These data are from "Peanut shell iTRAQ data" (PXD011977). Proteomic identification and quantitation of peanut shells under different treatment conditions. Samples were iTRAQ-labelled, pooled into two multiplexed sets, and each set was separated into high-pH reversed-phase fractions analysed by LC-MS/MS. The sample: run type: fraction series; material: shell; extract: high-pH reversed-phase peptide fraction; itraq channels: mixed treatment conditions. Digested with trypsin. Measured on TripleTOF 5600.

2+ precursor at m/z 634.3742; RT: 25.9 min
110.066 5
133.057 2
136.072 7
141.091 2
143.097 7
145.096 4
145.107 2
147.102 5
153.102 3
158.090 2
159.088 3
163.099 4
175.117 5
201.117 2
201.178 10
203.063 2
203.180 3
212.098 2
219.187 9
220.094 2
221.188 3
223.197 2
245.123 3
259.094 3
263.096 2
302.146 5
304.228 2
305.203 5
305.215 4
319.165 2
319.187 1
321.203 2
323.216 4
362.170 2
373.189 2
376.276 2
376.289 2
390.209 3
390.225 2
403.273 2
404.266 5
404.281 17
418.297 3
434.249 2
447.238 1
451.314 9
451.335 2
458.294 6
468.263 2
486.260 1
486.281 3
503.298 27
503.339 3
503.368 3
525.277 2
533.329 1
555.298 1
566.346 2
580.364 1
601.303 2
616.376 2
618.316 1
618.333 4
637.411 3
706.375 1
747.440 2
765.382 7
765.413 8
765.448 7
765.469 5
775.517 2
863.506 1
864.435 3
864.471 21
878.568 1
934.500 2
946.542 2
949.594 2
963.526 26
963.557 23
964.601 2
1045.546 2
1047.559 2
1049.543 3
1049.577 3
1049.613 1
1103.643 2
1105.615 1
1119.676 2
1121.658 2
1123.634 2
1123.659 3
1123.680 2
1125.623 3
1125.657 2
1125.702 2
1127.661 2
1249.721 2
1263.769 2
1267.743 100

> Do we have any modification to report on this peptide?
Yes, list an iTRAQ 8-plex tag on the N-terminus.

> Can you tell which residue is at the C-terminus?
That is arginine (R).

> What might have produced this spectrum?
[+304.2054]-VVFDLAGSR, 0.99

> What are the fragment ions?
175.12 = y1+; 390.21 = y4+; 503.30 = y5+; 618.32 = y6+; 765.38 = y7+; 864.47 = y8+; 404.28 = b1+; 765.45 = b4+; 158.09 = y1-NH3+; 245.12 = y2-NH3+; 302.15 = y3-NH3+; 373.19 = y4-NH3+; 486.26 = y5-NH3+; 601.30 = y6-NH3+; 747.44 = b4-H2O+; 376.29 = a1+; 362.17 = VFD internal; 305.22 = cleaved tag

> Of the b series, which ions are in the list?
b1 and b4.